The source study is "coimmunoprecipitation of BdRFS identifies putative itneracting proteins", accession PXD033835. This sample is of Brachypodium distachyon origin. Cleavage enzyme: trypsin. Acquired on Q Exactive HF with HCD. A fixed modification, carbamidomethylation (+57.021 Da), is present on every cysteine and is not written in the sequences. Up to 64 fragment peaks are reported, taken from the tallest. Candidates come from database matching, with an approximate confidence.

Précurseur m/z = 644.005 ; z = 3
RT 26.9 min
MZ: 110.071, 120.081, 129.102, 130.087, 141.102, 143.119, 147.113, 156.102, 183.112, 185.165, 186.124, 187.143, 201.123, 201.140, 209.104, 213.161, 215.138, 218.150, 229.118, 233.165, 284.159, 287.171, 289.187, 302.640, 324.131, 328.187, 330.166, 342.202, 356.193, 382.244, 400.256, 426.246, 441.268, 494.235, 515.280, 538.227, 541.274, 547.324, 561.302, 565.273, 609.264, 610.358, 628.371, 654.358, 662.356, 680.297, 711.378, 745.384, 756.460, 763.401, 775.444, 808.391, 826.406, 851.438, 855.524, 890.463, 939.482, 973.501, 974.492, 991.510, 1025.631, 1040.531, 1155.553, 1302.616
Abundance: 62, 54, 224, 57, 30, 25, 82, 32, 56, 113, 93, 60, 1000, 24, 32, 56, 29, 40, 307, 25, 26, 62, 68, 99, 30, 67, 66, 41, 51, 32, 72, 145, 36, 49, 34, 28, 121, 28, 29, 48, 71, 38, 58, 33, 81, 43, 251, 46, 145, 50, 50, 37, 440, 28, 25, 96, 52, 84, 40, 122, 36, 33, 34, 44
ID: DLTGKLFDTLDGLDHAAK
Reliability: confident, 99%
Modified residues: none
Theoretical neutral mass: 1928.9844 Da
Share of listed intensity explained: 75%
Backbone bonds with an ion: 15 of 17
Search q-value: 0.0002
Taxon: Brachypodium distachyon
Measured neutral mass: 1928.993 Da
Peaks accounted for:
110.071  H immonium
120.081  F immonium
129.102  y1-H2O
130.087  y1-NH3
147.113  y1
186.124  int GK
187.143  int LT-CO
201.123  a2
209.104  int HA
215.138  int LT
218.150  y2
229.118  b2
287.171  int TGK
289.187  y3
324.131  int DHA
330.166  b3
356.193  y7++
400.256  int LTGK
426.246  y4
515.280  b5
541.274  y5
610.358  b6-H2O
628.371  b6
654.358  y6
711.378  y7
763.401  y14-H2O++
808.391  y8-H2O
826.406  y8
851.438  y16++
890.463  b8
939.482  y9
973.501  b9-H2O
974.492  b9-NH3
991.510  b9
1040.531  y10
1155.553  y11